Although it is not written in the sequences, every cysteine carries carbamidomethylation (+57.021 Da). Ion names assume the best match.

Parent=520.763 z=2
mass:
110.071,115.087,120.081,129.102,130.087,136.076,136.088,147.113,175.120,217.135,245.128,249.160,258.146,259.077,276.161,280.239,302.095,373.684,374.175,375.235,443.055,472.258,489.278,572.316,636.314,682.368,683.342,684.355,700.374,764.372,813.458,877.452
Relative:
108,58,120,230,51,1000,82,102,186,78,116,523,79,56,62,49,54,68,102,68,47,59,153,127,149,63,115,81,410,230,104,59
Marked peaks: 175.12 [y1+] | 375.24 [y3+] | 489.28 [y4+] | 636.31 [y5+] | 764.37 [y6+] | 877.45 [y7+] | 572.32 [y5-CH4SO+] | 700.37 [y6-CH4SO+] | 373.68 [y6-H2O++] | 374.18 [y6-NH3++] | 813.46 [y7-CH4SO+] | 249.16 [a2+] | 136.08 [immonium Y]
Match: YLQM(ox)NSLR
ID confidence: 99%
Modifications: oxidation on M4
Matched intensity: 66%
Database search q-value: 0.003
Neutral mass: 1039.511 Da
Residues whose order the peaks leave open: S6-L7

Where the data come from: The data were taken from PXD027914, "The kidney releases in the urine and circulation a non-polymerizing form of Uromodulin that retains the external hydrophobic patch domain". Source species: Homo sapiens. Conditions of this sample: material: urine; method: Orbitrap Exploris 480, FAIMS 3 compensation voltages, 180 min gradient. The proteins were cleaved with trypsin. Fragmentation by HCD.